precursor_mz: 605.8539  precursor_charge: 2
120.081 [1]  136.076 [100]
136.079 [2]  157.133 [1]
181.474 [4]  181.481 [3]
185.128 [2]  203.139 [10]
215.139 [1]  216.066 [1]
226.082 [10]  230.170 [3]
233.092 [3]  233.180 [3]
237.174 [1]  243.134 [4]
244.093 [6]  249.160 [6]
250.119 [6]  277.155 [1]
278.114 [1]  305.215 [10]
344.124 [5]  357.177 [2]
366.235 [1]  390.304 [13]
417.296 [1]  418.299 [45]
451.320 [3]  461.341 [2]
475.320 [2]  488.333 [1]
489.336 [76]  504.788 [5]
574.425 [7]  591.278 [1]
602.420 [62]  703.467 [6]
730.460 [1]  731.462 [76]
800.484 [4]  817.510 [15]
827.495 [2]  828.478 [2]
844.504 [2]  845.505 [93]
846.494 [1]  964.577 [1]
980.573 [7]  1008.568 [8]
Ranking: {"[TMTpro]-IALENYLA": "99%"}
Calculated monoisotopic mass: 1209.6930 Da
Precursor mass error: +0.2 ppm
Intensity explained: 92%
Specificity: one end was not made by the enzyme
Order taken from the database: L7-A8
What each peak is: imm Y = 136.076; y2-H2O = 185.128; y2 = 203.139; int. LE-CO = 215.139; int. EN-H2O = 226.082; int. LE = 243.134; int. EN = 244.093; int. YL-CO = 249.160; int. NY-CO = 250.119; int. YL = 277.155; int. NY = 278.114; tag ion = 305.215; int. LEN = 357.177; a1 = 390.304; b1 = 418.299; a2 = 461.341; b2 = 489.336; a3 = 574.425; y5-H2O = 591.278; b3 = 602.420; a4 = 703.467; b4 = 731.462; a5 = 817.510; b5-H2O = 827.495; b5-NH3 = 828.478; b5 = 845.505; a6 = 980.573; b6 = 1008.568

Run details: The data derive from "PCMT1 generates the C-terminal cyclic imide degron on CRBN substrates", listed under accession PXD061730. The study's record names Homo sapiens and Mus musculus. The sample: run type: fraction series; material: hippocampus; tmt channels: wild type and Crbn knockout mice (4 each); fraction: 7. Proteolysis was carried out with trypsin. Setup: Orbitrap Eclipse, HCD.